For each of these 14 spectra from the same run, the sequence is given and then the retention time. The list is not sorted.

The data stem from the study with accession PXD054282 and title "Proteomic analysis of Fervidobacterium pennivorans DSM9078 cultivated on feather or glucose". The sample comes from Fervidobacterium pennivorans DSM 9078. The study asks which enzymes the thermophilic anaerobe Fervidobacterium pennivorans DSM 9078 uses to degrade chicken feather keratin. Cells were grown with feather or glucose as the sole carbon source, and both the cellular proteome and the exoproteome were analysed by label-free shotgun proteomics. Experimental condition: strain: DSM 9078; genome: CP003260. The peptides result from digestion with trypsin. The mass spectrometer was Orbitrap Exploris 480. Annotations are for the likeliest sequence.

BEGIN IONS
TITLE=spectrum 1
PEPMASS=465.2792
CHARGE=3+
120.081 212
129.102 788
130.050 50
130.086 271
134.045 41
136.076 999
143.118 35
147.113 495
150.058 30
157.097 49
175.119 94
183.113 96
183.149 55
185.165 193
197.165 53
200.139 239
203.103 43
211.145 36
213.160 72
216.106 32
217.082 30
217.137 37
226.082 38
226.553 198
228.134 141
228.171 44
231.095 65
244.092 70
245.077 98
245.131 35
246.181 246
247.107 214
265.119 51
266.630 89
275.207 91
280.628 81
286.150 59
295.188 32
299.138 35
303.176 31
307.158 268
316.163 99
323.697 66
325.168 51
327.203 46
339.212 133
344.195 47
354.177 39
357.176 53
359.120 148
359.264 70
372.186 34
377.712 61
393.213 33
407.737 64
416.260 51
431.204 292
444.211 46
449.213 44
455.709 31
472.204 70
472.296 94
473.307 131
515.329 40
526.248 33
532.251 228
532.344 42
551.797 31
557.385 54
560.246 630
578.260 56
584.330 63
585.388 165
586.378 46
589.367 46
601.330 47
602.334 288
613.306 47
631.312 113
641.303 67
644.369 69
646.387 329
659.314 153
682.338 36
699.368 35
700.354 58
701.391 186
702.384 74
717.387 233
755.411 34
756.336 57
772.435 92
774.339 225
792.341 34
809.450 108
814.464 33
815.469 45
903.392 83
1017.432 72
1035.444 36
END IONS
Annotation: 147.11: y1+ | 275.21: y2+ | 532.34: y5+ | 589.37: y6+ | 295.19: y6++ | 646.39: y7+ | 323.70: y7++ | 809.45: y8+ | 228.17: b2+ | 472.30: b4+ | 129.10: y1-H2O+ | 130.09: y1-NH3+ | 211.15: b2-NH3+ | 228.13: b4-NH3++ | 551.80: b11-NH3++ | 136.08: immonium Y
Candidates, best first:
* KVLMLYGGGSIKK: 0.99
Apparently also in the isolation window: GVQEVLQR, 2+, precursor 464.76. Ions: 157.10: b2+ | 175.12: y1+ | 303.18: y2+ | 416.26: y3+ | 515.33: y4+ | 644.37: y5+ | 772.44: y6+
tR = 32.0 min

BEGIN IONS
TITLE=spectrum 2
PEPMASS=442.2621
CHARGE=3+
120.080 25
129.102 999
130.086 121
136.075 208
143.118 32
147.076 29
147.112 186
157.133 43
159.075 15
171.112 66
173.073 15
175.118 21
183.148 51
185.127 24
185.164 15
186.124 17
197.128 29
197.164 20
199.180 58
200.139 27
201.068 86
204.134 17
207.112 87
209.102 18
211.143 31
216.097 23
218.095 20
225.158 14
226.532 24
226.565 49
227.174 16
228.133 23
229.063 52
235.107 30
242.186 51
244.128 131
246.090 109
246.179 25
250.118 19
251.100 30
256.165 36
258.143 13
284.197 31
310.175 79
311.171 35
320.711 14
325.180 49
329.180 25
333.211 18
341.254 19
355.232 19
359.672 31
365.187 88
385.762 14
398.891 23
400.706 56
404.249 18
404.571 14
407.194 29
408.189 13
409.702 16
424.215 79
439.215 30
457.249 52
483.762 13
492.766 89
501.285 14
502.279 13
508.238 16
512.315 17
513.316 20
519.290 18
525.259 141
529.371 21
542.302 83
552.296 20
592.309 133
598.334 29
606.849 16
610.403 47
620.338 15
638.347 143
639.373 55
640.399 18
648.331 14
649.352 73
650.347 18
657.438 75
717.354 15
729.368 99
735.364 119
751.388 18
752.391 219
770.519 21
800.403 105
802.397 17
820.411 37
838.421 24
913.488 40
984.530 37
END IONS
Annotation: 147.11: y1+ | 246.18: y2+ | 333.21: y3+ | 404.25: y4+ | 592.31: y6+ | 729.37: y7+ | 365.19: y7++ | 800.40: y8+ | 400.71: y8++ | 913.49: y9+ | 457.25: y9++ | 984.53: y10+ | 492.77: y10++ | 542.30: y11++ | 242.19: b2+ | 341.25: b3+ | 129.10: y1-H2O+ | 130.09: y1-NH3+ | 483.76: y10-H2O++ | 225.16: b2-NH3+ | 256.17: int. AIA | 258.14: int. ASV | 284.20: int. VAI | 355.23: int. VAIA
Candidates, best first:
* LKVAIAHGMASVK: 0.99
tR = 31.1 min

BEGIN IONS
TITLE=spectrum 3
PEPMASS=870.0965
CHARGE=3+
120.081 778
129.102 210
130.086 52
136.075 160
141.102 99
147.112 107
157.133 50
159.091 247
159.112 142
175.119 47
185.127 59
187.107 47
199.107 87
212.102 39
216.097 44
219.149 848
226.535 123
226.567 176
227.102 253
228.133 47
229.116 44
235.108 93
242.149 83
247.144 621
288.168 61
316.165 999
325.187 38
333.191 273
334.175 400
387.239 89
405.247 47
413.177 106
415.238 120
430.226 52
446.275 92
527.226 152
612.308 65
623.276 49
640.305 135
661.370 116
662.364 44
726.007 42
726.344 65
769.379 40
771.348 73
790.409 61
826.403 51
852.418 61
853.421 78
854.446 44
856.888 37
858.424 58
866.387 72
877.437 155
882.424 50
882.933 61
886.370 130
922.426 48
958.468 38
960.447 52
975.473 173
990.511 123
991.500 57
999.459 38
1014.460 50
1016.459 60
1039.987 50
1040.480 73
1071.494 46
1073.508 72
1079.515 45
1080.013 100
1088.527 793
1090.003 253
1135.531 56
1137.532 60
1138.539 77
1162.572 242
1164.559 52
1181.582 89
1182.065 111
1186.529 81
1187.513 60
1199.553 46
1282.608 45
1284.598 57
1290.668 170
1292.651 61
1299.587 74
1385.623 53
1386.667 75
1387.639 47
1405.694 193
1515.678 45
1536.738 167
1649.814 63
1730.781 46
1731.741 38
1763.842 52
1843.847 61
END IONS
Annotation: 147.11: y1+ | 333.19: y2+ | 446.28: y3+ | 661.37: y5+ | 790.41: y6+ | 877.44: y7+ | 1162.57: y10+ | 1290.67: y11+ | 1405.69: y12+ | 1536.74: y13+ | 1649.81: y14+ | 1763.84: y15+ | 882.42: y15++ | 975.47: y16++ | 1039.99: y17++ | 1088.53: y18++ | 1181.58: y20++ | 247.14: b2+ | 334.18: b3+ | 1138.54: b20++ | 129.10: y1-H2O+ | 130.09: y1-NH3+ | 1079.52: y18-H2O++ | 1080.01: y18-NH3++ | 316.17: b3-H2O+ | 415.24: b4-H2O+ | 219.15: a2+ | 159.11: int. SV-CO | 187.11: int. SV | 199.11: int. PE-CO | 216.10: int. SQ | 227.10: int. PE | 228.13: int. NL | 229.12: int. DI | 235.11: int. FS | 242.15: int. QL | 527.23: int. PEWN | 640.31: int. PEWNL | 771.35: int. PEWNLM | 120.08: immonium F | 159.09: immonium W | 882.93: y15++ iso1 | 1040.48: y17++ iso1
Candidates, best first:
* VFSVPEWNLMDKGDISESQLWK: 0.99
tR = 94.3 min

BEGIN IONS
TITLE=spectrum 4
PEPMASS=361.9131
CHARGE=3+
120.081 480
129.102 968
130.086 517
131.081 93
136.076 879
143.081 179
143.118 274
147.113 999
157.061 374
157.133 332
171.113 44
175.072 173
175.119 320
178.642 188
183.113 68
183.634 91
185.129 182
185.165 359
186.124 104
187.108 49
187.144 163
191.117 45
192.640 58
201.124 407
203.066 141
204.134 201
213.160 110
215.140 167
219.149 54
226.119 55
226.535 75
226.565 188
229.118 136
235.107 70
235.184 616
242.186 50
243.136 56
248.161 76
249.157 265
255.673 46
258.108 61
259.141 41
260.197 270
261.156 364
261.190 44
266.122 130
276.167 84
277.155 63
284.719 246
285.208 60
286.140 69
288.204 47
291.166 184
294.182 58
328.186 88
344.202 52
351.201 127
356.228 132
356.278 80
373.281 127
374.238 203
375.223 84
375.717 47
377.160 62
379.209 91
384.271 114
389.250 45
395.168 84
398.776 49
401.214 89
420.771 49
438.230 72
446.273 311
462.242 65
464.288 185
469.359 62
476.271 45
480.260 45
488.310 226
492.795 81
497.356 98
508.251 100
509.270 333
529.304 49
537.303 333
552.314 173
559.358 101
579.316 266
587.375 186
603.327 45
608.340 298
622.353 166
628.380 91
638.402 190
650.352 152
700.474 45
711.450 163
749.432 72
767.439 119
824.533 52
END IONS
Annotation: 147.11: y1+ | 260.20: y2+ | 373.28: y3+ | 187.14: y3++ | 488.31: y4+ | 587.38: y5+ | 384.27: b3+ | 192.64: b3++ | 497.36: b4+ | 711.45: b6+ | 356.23: b6++ | 824.53: b7+ | 129.10: y1-H2O+ | 130.09: y1-NH3+ | 242.19: y2-H2O+ | 183.63: b3-H2O++ | 356.28: a3+ | 469.36: a4+
Candidates, best first:
* RKVIVDILK: 0.99
tR = 32.2 min

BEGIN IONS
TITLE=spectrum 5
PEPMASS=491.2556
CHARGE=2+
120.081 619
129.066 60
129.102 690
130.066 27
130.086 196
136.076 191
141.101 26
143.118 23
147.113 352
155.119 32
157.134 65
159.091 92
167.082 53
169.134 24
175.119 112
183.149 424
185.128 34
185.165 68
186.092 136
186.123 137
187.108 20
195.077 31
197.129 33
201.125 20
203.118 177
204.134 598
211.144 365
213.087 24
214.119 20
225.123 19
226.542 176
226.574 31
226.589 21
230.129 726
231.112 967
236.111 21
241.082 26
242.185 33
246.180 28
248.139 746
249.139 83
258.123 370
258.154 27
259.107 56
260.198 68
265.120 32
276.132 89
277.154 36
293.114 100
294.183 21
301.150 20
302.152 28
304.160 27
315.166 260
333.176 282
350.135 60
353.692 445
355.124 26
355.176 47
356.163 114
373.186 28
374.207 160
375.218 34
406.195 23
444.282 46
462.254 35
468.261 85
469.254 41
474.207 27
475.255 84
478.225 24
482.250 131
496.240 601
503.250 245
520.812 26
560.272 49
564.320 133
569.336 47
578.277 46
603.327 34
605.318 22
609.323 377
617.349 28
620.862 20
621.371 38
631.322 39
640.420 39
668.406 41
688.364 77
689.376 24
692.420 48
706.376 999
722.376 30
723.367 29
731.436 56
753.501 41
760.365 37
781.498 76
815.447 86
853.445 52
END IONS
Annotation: 147.11: y1+ | 204.13: y2+ | 333.18: y3+ | 496.24: y4+ | 609.32: y5+ | 706.38: y6+ | 353.69: y6++ | 853.45: y7+ | 276.13: b2+ | 373.19: b3+ | 129.10: y1-H2O+ | 130.09: y1-NH3+ | 186.12: y2-H2O+ | 187.11: y2-NH3+ | 315.17: y3-H2O+ | 478.23: y4-H2O+ | 688.36: y6-H2O+ | 258.12: b2-H2O+ | 259.11: b2-NH3+ | 355.18: b3-H2O+ | 356.16: b3-NH3+ | 468.26: b4-H2O+ | 631.32: b5-H2O+ | 760.37: b6-H2O+ | 248.14: a2+ | 482.25: precursor-H2O++ | 183.15: int. PL-CO | 211.14: int. PL | 265.12: int. YE-CO | 277.15: int. LY | 293.11: int. YE | 350.14: int. YEG | 374.21: int. PLY | 406.20: int. LYE | 503.25: int. PLYE | 560.27: int. PLYEG | 120.08: immonium F | 136.08: immonium Y
Candidates, best first:
* QFPLYEGK: 0.99
tR = 49.3 min

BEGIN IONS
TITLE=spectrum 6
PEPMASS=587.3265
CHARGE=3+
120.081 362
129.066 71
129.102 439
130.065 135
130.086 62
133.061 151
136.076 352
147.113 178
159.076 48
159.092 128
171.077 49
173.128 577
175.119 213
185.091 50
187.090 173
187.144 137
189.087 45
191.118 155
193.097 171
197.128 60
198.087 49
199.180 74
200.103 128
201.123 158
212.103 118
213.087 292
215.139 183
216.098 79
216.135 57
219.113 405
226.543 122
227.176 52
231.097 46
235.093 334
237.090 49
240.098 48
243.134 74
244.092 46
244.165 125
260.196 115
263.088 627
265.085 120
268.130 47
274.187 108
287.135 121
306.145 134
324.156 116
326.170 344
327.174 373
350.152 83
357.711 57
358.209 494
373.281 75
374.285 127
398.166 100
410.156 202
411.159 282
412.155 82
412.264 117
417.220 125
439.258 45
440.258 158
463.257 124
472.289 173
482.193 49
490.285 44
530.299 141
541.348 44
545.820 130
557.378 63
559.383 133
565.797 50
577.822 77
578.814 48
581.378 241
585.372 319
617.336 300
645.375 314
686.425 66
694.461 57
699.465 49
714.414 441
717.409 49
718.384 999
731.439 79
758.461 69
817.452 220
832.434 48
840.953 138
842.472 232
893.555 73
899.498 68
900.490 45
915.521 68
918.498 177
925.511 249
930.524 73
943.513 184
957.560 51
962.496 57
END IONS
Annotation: 175.12: y1+ | 417.22: y3+ | 530.30: y4+ | 617.34: y5+ | 718.38: y6+ | 817.45: y7+ | 918.50: y8+ | 472.29: b4+ | 585.37: b5+ | 714.41: b6+ | 357.71: b6++ | 842.47: b7+ | 943.51: b8+ | 900.49: y8-H2O+ | 925.51: b8-H2O+ | 463.26: b8-H2O++ | 557.38: a5+ | 915.52: a8+
Candidates, best first:
* RLTTLEQTVTSLNQR: 0.99
tR = 54.7 min

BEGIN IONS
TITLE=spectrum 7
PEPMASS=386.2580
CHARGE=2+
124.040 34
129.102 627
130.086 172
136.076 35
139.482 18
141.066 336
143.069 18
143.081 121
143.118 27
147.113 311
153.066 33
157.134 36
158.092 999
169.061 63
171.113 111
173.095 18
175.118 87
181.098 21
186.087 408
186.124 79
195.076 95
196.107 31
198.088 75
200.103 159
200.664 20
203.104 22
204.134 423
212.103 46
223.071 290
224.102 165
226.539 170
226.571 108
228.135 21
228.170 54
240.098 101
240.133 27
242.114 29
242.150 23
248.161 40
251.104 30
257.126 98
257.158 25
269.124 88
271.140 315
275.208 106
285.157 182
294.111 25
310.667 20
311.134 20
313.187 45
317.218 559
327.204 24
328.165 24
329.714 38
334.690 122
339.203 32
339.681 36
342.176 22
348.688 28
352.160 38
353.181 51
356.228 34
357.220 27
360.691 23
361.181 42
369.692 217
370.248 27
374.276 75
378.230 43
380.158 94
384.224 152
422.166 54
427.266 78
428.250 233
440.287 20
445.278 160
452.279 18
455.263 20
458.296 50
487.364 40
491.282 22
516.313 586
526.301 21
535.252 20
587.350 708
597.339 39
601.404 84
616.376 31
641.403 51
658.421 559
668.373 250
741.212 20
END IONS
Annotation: 147.11: y1+ | 275.21: y2+ | 374.28: y3+ | 487.36: y4+ | 601.40: y5+ | 658.42: y6+ | 329.71: y6++ | 171.11: b2+ | 285.16: b3+ | 129.10: y1-H2O+ | 130.09: y1-NH3+ | 641.40: y6-NH3+ | 143.12: a2+ | 257.16: a3+
Candidates, best first:
* IGNIVKK: 0.99
Apparently also in the isolation window: NAAAQLGK, 2+, precursor 386.72. Ions: 186.09: b2+ | 204.13: y2+ | 257.13: b3+ | 317.22: y3+ | 445.28: y4+ | 516.31: y5+ | 587.35: y6+
tR = 16.2 min

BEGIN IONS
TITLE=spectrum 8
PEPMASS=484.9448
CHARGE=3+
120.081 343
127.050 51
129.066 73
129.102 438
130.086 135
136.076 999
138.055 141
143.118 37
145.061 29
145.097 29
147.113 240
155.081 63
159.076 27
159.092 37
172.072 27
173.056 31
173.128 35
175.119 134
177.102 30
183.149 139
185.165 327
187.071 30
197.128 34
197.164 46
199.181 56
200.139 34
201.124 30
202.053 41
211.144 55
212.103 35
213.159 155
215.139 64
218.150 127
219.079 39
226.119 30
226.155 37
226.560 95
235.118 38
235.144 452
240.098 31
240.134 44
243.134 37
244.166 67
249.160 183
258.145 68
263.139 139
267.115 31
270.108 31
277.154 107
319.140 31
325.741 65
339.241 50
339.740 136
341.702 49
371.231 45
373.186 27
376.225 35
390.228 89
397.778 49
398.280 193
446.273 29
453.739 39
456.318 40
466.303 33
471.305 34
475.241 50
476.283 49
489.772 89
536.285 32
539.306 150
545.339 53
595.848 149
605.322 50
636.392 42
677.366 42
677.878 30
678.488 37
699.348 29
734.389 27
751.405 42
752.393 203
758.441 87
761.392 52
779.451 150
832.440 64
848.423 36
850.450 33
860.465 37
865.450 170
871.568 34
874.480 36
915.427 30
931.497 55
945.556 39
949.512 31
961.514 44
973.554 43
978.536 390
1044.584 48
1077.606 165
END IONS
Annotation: 147.11: y1+ | 218.15: y2+ | 751.41: y6+ | 865.45: y7+ | 978.54: y8+ | 489.77: y8++ | 1077.61: y9+ | 539.31: y9++ | 595.85: y10++ | 263.14: b2+ | 376.23: b3+ | 973.55: b8+ | 129.10: y1-H2O+ | 130.09: y1-NH3+ | 200.14: y2-H2O+ | 201.12: y2-NH3+ | 734.39: y6-NH3+ | 848.42: y7-NH3+ | 961.51: y8-NH3+ | 235.14: a2+ | 945.56: a8+ | 136.08: immonium Y
Candidates, best first:
* VYIVLNDRYVAK: 0.99
tR = 51.2 min

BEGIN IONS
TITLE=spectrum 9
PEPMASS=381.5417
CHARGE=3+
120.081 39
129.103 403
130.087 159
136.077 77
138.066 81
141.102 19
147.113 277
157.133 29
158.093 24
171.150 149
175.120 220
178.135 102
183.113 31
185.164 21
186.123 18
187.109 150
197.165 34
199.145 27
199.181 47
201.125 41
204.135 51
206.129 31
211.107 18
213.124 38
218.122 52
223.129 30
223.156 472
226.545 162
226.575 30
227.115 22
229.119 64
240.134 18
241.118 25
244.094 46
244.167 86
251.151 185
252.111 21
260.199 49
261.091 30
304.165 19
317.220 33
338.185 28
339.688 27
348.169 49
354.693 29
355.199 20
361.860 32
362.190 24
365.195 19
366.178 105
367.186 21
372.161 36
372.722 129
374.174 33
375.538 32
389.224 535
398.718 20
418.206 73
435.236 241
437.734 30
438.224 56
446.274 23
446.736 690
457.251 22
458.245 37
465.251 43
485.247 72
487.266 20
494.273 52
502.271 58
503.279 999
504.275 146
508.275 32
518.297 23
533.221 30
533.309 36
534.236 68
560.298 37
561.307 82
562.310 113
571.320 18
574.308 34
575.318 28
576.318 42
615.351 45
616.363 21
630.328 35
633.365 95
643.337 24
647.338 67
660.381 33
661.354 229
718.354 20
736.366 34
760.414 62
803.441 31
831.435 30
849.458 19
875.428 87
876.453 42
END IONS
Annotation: 175.12: y1+ | 338.19: y2+ | 435.24: y3+ | 218.12: y3++ | 339.69: y5++ | 389.22: y6++ | 446.74: y7++ | 503.28: y8++ | 251.15: b2+ | 366.18: b3+ | 465.25: b4+ | 354.69: b6++ | 158.09: y1-NH3+ | 418.21: y3-NH3+ | 574.31: y4-NH3+ | 760.41: y6-NH3+ | 437.73: y7-H2O++ | 438.22: y7-NH3++ | 494.27: y8-H2O++ | 348.17: b3-H2O+ | 223.16: a2+ | 375.54: precursor-H2O+++ | 187.11: int. VS | 201.13: int. ID-CO | 229.12: int. ID | 136.08: immonium Y
Candidates, best first:
* HIDVSRPYR: 0.99
tR = 19.6 min

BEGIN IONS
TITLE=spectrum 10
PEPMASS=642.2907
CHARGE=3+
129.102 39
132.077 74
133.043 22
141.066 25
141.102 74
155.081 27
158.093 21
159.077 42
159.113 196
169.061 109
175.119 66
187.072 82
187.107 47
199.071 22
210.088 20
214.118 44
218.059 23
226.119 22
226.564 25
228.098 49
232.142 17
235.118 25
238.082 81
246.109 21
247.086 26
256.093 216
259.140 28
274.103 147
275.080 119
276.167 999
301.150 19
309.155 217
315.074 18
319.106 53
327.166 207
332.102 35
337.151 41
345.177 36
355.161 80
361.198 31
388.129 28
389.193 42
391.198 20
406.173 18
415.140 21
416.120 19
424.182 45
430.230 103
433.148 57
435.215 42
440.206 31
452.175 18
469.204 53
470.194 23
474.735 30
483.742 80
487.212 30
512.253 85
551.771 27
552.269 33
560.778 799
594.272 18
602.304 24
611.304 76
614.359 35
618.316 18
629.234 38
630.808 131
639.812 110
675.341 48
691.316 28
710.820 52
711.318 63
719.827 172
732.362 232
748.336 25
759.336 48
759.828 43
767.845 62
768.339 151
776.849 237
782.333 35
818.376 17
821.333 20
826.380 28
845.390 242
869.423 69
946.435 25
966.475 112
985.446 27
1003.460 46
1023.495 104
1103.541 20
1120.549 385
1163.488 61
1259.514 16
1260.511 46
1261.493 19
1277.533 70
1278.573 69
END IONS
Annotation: 175.12: y1+ | 276.17: y2+ | 391.20: y3+ | 618.32: y5+ | 675.34: y6+ | 732.36: y7+ | 869.42: y8+ | 435.22: y8++ | 966.48: y9+ | 483.74: y9++ | 1023.50: y10+ | 512.25: y10++ | 1120.55: y11+ | 560.78: y11++ | 611.30: y12++ | 639.81: y13++ | 719.83: y14++ | 776.85: y15++ | 826.38: y16++ | 187.07: b2+ | 274.10: b3+ | 487.21: b5+ | 767.85: b16++ | 158.09: y1-NH3+ | 259.14: y2-NH3+ | 301.15: y5-NH3++ | 474.74: y9-H2O++ | 551.77: y11-H2O++ | 552.27: y11-NH3++ | 630.81: y13-H2O++ | 710.82: y14-H2O++ | 711.32: y14-NH3++ | 768.34: y15-NH3++ | 169.06: b2-H2O+ | 256.09: b3-H2O+ | 355.16: b4-H2O+ | 469.20: b5-H2O+ | 629.23: b6-H2O+ | 159.08: a2+ | 246.11: a3+ | 155.08: int. PG | 159.11: int. SV-CO | 187.11: int. SV | 214.12: int. VN | 218.06: int. C[+57.0215]G | 235.12: int. PH | 247.09: int. NC[+57.0215]-CO | 275.08: int. NC[+57.0215] | 319.11: int. C[+57.0215]GT | 332.10: int. NC[+57.0215]G | 389.19: int. PGPH | 433.15: int. NC[+57.0215]GT | 133.04: immonium C(cam)
Candidates, best first:
* EGSVNC[+57.0215]GTPGPHGGNLDTR: 0.99
tR = 22.1 min

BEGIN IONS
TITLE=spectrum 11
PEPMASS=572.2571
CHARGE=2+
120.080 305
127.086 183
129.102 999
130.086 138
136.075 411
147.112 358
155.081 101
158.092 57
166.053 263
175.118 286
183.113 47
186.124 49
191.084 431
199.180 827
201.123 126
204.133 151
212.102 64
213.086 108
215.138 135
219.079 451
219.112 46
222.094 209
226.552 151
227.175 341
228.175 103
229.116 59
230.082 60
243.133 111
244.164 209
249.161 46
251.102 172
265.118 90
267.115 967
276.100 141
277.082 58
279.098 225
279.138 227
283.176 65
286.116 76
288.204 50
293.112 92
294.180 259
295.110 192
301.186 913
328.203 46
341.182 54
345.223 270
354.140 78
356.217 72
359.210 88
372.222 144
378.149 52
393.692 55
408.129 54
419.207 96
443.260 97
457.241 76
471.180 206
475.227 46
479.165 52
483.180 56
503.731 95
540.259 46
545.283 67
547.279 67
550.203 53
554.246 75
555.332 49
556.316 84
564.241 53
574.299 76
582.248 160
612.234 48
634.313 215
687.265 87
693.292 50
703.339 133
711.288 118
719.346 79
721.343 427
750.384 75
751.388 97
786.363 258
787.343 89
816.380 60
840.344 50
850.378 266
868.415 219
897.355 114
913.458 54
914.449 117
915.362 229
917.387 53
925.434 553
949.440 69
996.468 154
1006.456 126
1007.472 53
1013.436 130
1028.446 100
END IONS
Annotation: 175.12: y1+ | 288.20: y2+ | 345.22: y3+ | 547.28: y5+ | 634.31: y6+ | 721.34: y7+ | 868.42: y8+ | 925.43: y9+ | 996.47: y10+ | 219.08: b2+ | 276.10: b3+ | 158.09: y1-NH3+ | 703.34: y7-H2O+ | 155.08: b2-CH4SO+ | 212.10: b3-CH4SO+ | 191.08: a2+ | 540.26: precursor-CH4SO++ | 120.08: immonium F
Candidates, best first:
* M[+15.9949]AGFSSSDGLR: 0.99
Apparently also in the isolation window: MYMEM[+15.9949]AAPGK, 2+, precursor 572.75. Ions: 147.11: y1+ | 204.13: y2+ | 295.11: b2+ | 301.19: y3+ | 372.22: y4+ | 443.26: y5+ | 850.38: y8+ | 1013.44: y9+
tR = 31.6 min

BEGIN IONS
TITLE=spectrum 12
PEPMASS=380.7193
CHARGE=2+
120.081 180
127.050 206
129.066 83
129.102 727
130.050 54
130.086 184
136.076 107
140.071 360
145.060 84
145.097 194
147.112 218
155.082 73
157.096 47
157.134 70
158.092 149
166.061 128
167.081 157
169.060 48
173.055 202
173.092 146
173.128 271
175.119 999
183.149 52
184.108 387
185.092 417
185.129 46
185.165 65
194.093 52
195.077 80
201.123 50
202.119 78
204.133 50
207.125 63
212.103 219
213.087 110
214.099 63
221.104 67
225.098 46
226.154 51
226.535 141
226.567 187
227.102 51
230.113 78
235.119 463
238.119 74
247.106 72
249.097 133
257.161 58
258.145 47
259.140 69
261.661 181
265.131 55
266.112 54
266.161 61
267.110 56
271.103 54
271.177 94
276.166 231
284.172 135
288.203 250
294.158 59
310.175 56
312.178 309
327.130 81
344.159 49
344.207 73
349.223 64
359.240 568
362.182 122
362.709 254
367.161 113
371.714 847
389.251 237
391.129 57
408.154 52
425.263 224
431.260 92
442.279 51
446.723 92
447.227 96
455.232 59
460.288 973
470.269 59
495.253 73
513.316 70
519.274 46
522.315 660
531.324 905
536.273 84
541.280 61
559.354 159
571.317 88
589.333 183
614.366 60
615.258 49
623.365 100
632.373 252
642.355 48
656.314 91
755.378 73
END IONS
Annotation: 175.12: y1+ | 288.20: y2+ | 359.24: y3+ | 460.29: y4+ | 531.32: y5+ | 632.37: y6+ | 230.11: b2+ | 158.09: y1-NH3+ | 271.18: y2-NH3+ | 442.28: y4-H2O+ | 513.32: y5-H2O+ | 257.16: y5-H2O++ | 614.37: y6-H2O+ | 212.10: b2-H2O+ | 213.09: b2-NH3+ | 202.12: a2+ | 371.71: precursor-H2O++
Candidates, best first:
* QTATAIR: 0.99
tR = 15.7 min

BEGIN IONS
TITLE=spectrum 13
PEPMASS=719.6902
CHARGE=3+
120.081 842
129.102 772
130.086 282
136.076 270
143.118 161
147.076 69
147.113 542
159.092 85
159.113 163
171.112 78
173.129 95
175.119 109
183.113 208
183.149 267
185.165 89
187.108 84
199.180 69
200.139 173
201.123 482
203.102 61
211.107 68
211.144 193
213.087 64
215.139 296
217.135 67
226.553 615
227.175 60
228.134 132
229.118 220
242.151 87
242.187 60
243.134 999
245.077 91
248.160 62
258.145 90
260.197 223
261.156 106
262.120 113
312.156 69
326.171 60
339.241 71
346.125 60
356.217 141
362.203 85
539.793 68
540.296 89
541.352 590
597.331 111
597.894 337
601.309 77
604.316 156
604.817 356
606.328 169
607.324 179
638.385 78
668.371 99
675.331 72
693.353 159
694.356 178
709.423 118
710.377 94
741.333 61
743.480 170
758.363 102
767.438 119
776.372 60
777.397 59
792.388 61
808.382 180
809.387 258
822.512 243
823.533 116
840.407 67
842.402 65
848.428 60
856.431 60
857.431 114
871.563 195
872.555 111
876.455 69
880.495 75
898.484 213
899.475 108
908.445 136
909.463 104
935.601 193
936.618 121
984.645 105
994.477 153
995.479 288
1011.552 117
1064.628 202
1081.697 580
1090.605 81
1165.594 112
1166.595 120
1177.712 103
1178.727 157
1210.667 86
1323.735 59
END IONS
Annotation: 147.11: y1+ | 260.20: y2+ | 597.33: y5+ | 668.37: y6+ | 767.44: y7+ | 898.48: y8+ | 1011.55: y9+ | 1210.67: y11+ | 1323.74: y12+ | 229.12: b2+ | 129.10: y1-H2O+ | 130.09: y1-NH3+ | 242.19: y2-H2O+ | 326.17: y6-NH3++ | 211.11: b2-H2O+ | 312.16: b3-H2O+ | 201.12: a2+
Candidates, best first:
* EVTEDEMLQALMVAHEAIK: 0.99
tR = 94.5 min

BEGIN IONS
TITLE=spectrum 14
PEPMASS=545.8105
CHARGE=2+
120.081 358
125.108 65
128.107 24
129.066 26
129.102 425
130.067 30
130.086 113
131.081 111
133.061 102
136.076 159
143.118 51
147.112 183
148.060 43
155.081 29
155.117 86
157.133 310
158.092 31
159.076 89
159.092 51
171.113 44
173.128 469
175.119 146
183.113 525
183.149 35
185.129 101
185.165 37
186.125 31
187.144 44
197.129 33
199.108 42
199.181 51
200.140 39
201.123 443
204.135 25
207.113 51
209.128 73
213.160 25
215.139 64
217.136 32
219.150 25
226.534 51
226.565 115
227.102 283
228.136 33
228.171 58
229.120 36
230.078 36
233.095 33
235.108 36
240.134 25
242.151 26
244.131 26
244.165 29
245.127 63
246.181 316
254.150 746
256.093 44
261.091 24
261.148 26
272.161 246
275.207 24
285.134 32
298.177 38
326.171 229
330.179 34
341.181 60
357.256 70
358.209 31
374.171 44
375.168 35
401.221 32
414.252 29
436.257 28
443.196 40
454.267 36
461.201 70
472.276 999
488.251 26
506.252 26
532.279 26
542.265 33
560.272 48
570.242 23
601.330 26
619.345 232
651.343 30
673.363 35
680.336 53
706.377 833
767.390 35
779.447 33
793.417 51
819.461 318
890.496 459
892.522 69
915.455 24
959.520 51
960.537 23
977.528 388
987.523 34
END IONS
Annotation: 147.11: y1+ | 246.18: y2+ | 706.38: y6+ | 819.46: y7+ | 890.50: y8+ | 977.53: y9+ | 201.12: b2+ | 272.16: b3+ | 472.28: b5+ | 619.35: b6+ | 129.10: y1-H2O+ | 130.09: y1-NH3+ | 228.17: y2-H2O+ | 959.52: y9-H2O+ | 183.11: b2-H2O+ | 254.15: b3-H2O+ | 454.27: b5-H2O+ | 601.33: b6-H2O+ | 173.13: a2+ | 244.17: a3+ | 131.08: int. SA-CO | 157.13: int. AI-CO | 159.08: int. SA | 185.13: int. AI | 199.11: int. PE-CO | 207.11: int. SF-CO | 217.14: int. FP-CO | 227.10: int. PE | 229.12: int. EV | 235.11: int. SF | 245.13: int. FP | 326.17: int. PEV | 374.17: int. FPE | 461.20: int. SFPE | 120.08: immonium F
Candidates, best first:
* LSAISFPEVK: 0.99
tR = 67.0 min